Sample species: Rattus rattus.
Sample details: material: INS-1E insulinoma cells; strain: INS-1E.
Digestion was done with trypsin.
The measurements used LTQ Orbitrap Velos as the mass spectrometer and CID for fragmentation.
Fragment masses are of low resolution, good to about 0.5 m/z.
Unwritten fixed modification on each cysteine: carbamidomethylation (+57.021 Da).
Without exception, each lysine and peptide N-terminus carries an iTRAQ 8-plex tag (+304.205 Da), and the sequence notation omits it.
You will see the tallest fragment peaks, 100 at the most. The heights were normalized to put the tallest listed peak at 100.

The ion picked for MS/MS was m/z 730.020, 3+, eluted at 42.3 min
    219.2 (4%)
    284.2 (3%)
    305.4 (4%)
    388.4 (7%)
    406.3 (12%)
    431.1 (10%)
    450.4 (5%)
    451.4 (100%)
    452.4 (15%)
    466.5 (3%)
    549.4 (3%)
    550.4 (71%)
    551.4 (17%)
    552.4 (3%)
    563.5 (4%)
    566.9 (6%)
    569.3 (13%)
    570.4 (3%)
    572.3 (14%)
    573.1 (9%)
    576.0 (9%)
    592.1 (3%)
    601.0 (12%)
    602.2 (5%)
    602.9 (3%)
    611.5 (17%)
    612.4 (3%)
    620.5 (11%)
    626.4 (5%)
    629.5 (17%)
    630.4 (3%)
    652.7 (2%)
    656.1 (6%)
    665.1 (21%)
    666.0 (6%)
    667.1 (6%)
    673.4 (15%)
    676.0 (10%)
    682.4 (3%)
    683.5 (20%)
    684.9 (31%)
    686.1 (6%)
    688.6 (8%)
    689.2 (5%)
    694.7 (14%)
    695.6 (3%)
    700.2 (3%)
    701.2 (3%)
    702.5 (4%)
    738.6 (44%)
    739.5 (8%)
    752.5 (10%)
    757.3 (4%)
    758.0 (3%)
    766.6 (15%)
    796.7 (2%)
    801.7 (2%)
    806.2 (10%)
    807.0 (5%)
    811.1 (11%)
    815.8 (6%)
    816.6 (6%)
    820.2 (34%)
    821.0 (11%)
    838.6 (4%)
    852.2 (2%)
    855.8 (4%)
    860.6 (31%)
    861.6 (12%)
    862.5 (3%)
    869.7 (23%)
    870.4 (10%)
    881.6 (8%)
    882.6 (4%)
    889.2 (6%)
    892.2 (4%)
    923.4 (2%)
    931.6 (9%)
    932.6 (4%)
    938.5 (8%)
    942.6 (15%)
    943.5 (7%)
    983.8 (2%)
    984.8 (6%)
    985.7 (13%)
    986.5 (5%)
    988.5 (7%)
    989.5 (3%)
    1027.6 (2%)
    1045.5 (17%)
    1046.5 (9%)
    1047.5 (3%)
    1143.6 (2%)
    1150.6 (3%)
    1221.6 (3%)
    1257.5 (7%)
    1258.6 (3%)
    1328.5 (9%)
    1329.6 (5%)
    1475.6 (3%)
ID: unidentified
Neutral mass: 2187.038 Da